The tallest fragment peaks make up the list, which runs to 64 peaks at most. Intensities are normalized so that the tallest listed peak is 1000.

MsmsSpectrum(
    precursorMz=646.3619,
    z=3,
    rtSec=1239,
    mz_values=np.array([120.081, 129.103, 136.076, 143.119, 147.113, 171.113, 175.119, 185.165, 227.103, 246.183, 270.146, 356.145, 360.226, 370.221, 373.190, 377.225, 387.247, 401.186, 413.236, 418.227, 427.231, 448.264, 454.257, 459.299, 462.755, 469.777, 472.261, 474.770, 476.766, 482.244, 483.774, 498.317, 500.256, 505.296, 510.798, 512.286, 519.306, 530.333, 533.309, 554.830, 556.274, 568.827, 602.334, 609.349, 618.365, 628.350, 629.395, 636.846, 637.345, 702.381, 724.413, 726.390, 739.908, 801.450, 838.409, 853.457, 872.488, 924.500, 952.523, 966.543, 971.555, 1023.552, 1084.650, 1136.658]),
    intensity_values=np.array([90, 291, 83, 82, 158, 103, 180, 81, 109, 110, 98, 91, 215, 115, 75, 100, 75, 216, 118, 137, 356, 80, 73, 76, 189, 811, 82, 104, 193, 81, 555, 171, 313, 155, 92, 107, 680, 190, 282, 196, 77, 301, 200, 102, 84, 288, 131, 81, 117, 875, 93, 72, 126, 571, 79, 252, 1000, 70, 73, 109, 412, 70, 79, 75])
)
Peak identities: [(872.488, "y9+"), (702.381, "y7+"), (801.450, "y8+"), (483.774, "b8++"), (971.555, "y10+"), (427.231, "b7++"), (568.827, "b10++"), (129.103, "y1-H2O+"), (533.309, "b9++"), (853.457, "b7+"), (360.226, "y3+"), (530.333, "y5+"), (498.317, "b4+"), (147.113, "y1+"), (418.227, "b7-H2O++"), (739.908, "b14++"), (370.221, "b3+"), (246.183, "y2+"), (966.543, "b8+"), (227.103, "int PE"), (474.770, "b8-H2O++"), (171.113, "int VA"), (724.413, "b6+"), (356.145, "int PEE"), (120.081, "b2-NH3++"), (618.365, "b11++"), (143.119, "int VA-CO"), (1084.650, "y11+"), (459.299, "y4+")]
Candidate peptides:
1) RVNKPEEIVAVGDAVNVK (highly likely)
PTMs: none
Chemical formula: C84H145N25O27
Theoretical neutral mass: 1936.0742 Da
Error: -5.3 ppm
Share of listed intensity explained: 56%
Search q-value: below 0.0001
Taxon: Nitratidesulfovibrio vulgaris
Measured neutral mass: 1936.064 Da
Order taken from the database: R1-N3, P5-E6, G12-D13

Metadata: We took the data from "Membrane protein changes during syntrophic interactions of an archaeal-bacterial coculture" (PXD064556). Organisms in this study: Nitratidesulfovibrio vulgaris str. Hildenborough and Methanococcus maripaludis S2. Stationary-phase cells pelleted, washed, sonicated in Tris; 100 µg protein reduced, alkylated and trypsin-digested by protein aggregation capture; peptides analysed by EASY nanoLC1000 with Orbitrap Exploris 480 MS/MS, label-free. Sample conditions: material: whole cells; medium: CCMA medium, anaerobic, 37 °C; time: stationary phase. Protease for the digest: trypsin. Instrument: Orbitrap Exploris 480 (fragmentation by HCD).